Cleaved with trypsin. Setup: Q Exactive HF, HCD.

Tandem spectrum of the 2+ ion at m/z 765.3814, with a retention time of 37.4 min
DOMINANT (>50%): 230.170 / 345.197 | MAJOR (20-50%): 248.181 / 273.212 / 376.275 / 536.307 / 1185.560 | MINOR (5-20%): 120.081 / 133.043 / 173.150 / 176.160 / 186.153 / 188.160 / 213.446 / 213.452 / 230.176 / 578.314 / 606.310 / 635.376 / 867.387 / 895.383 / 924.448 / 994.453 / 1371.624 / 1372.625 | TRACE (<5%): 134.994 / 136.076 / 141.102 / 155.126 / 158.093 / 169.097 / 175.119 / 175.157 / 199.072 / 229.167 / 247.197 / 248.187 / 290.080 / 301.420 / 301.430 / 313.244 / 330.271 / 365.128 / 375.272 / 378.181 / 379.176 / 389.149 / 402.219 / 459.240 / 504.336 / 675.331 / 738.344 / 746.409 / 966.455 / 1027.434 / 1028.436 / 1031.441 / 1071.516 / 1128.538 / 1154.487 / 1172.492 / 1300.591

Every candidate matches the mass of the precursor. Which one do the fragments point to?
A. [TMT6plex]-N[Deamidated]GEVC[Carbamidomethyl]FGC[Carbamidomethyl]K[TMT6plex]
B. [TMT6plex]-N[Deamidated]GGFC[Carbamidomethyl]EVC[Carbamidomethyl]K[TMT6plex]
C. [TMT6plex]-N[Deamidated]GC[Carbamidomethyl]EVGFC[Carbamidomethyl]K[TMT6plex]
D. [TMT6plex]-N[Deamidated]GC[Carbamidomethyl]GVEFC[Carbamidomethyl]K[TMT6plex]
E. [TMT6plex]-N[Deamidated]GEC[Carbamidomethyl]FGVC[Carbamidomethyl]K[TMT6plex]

Candidate B: [TMT6plex]-N[Deamidated]GGFC[Carbamidomethyl]EVC[Carbamidomethyl]K[TMT6plex].

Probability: 0.99
Peak annotations: 376.275: y1 | 536.307: y2 | 635.376: y3 | 924.448: y5 | 1071.516: y6 | 1128.538: y7 | 1185.560: y8 | 345.197: b1 | 402.219: b2 | 459.240: b3 | 606.310: b4 | 895.383: b6 | 994.453: b7 | 1154.487: b8 | 746.409: y4-H2O | 578.314: a4 | 867.387: a6 | 966.455: a7 | 290.080: internal C[Carbamidomethyl]E | 365.128: internal GFC[Carbamidomethyl] | 389.149: internal C[Carbamidomethyl]EV | 120.081: imm. F | 133.043: imm. C(cam) | 230.170: whole tag